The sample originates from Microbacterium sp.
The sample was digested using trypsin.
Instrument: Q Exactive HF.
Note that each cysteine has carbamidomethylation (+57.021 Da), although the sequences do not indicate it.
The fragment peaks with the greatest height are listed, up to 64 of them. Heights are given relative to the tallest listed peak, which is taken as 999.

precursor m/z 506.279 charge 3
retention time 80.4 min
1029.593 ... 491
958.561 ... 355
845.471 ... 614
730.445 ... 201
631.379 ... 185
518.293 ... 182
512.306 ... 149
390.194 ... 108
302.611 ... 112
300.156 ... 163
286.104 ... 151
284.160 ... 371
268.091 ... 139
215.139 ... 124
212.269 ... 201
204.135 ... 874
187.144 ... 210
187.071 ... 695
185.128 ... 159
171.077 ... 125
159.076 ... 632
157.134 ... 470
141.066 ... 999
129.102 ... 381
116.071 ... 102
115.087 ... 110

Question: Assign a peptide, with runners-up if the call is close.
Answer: ADSTLALDVLKADGK
Certainty: 99%

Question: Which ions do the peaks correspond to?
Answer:
204.135 y2
390.194 y4
518.293 y5
631.379 y6
730.445 y7
845.471 y8
958.561 y9
1029.593 y10
187.071 b2
129.102 y1-H2O
159.076 a2
157.134 int(LA-CO)
185.128 int(LA)
187.144 int(TL-CO)
215.139 int(TL)
300.156 int(ALD)

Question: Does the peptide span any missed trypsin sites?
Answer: 1, C-terminal to K11.

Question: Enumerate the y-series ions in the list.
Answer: y2, y4, y5, y6, y7, y8, y9 and y10.